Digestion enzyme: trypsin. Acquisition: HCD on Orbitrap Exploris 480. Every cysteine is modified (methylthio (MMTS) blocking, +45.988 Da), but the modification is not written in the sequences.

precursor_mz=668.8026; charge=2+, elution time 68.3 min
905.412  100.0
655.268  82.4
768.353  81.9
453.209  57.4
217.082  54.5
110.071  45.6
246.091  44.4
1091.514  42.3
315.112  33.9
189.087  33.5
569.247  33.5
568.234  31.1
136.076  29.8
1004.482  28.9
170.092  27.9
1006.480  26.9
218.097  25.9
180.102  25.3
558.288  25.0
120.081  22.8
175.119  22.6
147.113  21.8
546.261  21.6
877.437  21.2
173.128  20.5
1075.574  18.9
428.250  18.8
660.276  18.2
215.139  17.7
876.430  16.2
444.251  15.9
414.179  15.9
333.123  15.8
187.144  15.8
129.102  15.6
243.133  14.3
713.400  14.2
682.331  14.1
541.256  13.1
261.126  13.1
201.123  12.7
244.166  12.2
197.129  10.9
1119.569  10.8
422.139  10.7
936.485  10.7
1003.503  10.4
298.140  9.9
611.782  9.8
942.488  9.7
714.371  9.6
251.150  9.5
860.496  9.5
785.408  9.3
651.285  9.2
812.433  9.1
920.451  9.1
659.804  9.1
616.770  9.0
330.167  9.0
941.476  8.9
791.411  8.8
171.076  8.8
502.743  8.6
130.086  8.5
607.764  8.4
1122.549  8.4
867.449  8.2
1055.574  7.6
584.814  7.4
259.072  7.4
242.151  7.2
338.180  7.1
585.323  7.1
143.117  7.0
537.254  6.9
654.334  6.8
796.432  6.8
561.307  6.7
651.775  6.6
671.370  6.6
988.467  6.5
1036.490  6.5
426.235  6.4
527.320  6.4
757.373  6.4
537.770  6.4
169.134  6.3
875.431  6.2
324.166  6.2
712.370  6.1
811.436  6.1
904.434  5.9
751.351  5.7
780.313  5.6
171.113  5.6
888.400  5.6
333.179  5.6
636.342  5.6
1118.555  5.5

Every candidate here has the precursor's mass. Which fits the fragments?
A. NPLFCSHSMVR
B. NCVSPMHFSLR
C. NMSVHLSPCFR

The answer is C. Matching b and y ions: 2 for A, 2 for B and 15 for C.

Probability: 99%
Fragment assignments: 110.07 = immonium H; 120.08 = immonium F; 173.13 = internal-LS-CO; 175.12 = y1; 201.12 = internal-LS; 218.10 = a2; 246.09 = b2; 251.15 = internal-HL; 315.11 = b3-H2O; 324.17 = internal-SVH; 333.12 = b3; 338.18 = internal-HLS; 414.18 = b4-H2O; 453.21 = y7²⁺; 502.74 = y8²⁺; 537.25 = y9-H2O²⁺; 541.26 = a5; 546.26 = y9²⁺; 568.23 = y4; 569.25 = b5; 611.78 = y10²⁺; 654.33 = a6; 655.27 = y5; 659.80 = parent-H2O²⁺; 682.33 = b6; 751.35 = b7-H2O; 768.35 = y6; 905.41 = y7; 1004.48 = y8; 1091.51 = y9